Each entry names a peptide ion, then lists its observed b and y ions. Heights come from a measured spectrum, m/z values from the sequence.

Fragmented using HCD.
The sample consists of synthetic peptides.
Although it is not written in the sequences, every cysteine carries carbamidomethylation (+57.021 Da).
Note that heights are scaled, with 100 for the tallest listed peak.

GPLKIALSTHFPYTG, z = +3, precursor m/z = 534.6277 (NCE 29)
[155.081,14] [b(2)];[177.087,71] [y(2)];[268.166,11] [b(3)];[396.261,8] [b(4)];[437.203,2] [y(4)];[509.345,13] [b(5)]
[509.806,47] [b(10)^2];[580.382,17] [b(6)];[583.340,100] [b(11)^2];[631.866,56] [b(12)^2];[693.466,9] [b(7)];[713.398,87] [b(13)^2]
[763.922,5] [b(14)^2];[780.498,3] [b(8)];[881.545,8] [b(9)];[1018.604,8] [b(10)];[1165.673,14] [b(11)]

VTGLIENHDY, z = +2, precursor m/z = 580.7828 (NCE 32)
[182.081,7] [y(1)];[201.123,59] [b(2)];[258.145,22] [b(3)];[297.108,4] [y(2)];[371.229,13] [b(4)];[395.672,6] [y(6)^2]
[434.167,61] [y(3)];[452.214,3] [y(7)^2];[531.249,3] [y(9)^2];[548.210,45] [y(4)];[677.253,66] [y(5)];[790.337,89] [y(6)]
[903.421,15] [y(7)];[960.442,100] [y(8)];[1061.490,38] [y(9)]

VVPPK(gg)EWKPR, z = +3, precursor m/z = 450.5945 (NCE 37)
[175.119,23] [y(1)];[199.144,12] [b(2)];[272.172,36] [y(2)];[293.677,3] [y(4)^2];[400.267,13] [y(3)];[479.267,10] [y(6)^2]
[527.793,100] [y(7)^2];[576.320,65] [y(8)^2];[586.346,21] [y(4)];[715.389,34] [y(5)];[957.526,22] [y(6)];[1054.579,36] [y(7)]

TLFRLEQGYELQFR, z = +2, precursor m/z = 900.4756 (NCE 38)
[175.119,100] [y(1)];[215.139,88] [b(2)];[322.187,31] [y(2)];[362.207,12] [b(3)];[450.246,25] [y(3)];[473.261,6] [b(8)^2]
[518.309,44] [b(4)];[563.330,81] [y(4)];[619.314,6] [b(10)^2];[631.393,6] [b(5)];[692.373,19] [y(5)];[719.875,12] [y(11)^2]
[760.435,44] [b(6)];[793.410,12] [y(12)^2];[849.952,12] [y(13)^2];[855.436,19] [y(6)];[888.494,25] [b(7)];[912.457,81] [y(7)]
[945.515,44] [b(8)];[1040.516,81] [y(8)];[1108.579,31] [b(9)];[1169.559,69] [y(9)];[1237.621,100] [b(10)];[1282.643,75] [y(10)]
[1350.705,19] [b(11)];[1478.764,12] [b(12)]

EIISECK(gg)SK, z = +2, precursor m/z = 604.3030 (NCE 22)
[147.113,4] [y(1)];[234.145,6] [y(2)];[243.134,48] [b(2)];[356.218,16] [b(3)];[426.698,13] [y(6)^2];[443.250,3] [b(4)]
[476.283,6] [y(3)];[483.240,62] [y(7)^2];[539.782,4] [y(8)^2];[572.293,2] [b(5)];[636.313,25] [y(4)];[732.323,2] [b(6)]
[765.356,21] [y(5)];[852.388,100] [y(6)];[965.472,59] [y(7)];[974.461,2] [b(7)];[1061.493,3] [b(8)]

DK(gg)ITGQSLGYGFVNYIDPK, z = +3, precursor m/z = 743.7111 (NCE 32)
[147.113,12] [y(1)];[244.166,100] [y(2)];[358.172,12] [b(2)];[359.193,16] [y(3)];[422.712,5] [b(7)^2];[471.256,18] [b(3)]
[472.277,10] [y(4)];[507.764,2] [b(9)^2];[572.304,10] [b(4)];[629.325,7] [b(5)];[635.340,15] [y(5)];[691.341,3] [b(12)^2]
[749.383,38] [y(6)];[757.384,13] [b(6)];[844.416,21] [b(7)];[848.451,30] [y(7)];[957.500,7] [b(8)];[995.520,14] [y(8)]
[1014.521,21] [b(9)];[1052.541,38] [y(9)];[1177.585,5] [b(10)];[1215.604,11] [y(10)];[1234.606,7] [b(11)];[1272.626,23] [y(11)]

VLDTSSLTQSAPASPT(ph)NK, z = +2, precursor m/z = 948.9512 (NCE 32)
[147.113,7] [y(1)];[213.160,16] [b(2)];[261.156,13] [y(2)];[328.187,14] [b(3)];[429.234,11] [b(4)];[516.266,7] [b(5)]
[539.223,18] [y(4)];[603.298,11] [b(6)];[626.255,25] [y(5)];[716.383,11] [b(7)];[794.344,100] [y(7)];[817.430,7] [b(8)]
[865.382,27] [y(8)];[899.417,8] [y(17)^2];[945.489,7] [b(9)];[952.414,39] [y(9)];[1032.521,6] [b(10)];[1181.520,42] [y(11)]
[1294.604,9] [y(12)];[1381.636,11] [y(13)];[1468.668,6] [y(14)]

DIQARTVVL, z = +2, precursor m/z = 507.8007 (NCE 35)
[132.102,39] [y(1)];[229.118,17] [b(2)];[231.170,27] [y(2)];[343.185,4] [b(6)^2];[357.177,5] [b(3)];[584.315,11] [b(5)]
[587.388,11] [y(5)];[658.425,44] [y(6)];[685.363,40] [b(6)];[784.431,88] [b(7)];[786.483,100] [y(7)];[883.500,37] [b(8)]

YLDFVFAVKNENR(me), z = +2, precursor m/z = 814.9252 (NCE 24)
[189.135,3] [y(1)];[277.155,9] [b(2)];[303.178,23] [y(2)];[392.182,23] [b(3)];[496.270,16] [y(8)^2];[539.250,23] [b(4)]
[545.804,10] [y(9)^2];[546.263,28] [y(4)];[619.338,53] [y(10)^2];[638.318,29] [b(5)];[674.358,43] [y(5)];[676.852,42] [y(11)^2]
[733.394,15] [y(12)^2];[773.426,35] [y(6)];[785.387,12] [b(6)];[844.464,50] [y(7)];[856.424,20] [b(7)];[955.492,17] [b(8)]
[991.532,100] [y(8)];[1090.600,25] [y(9)];[1237.669,4] [y(10)];[1326.673,18] [b(11)];[1352.696,9] [y(11)]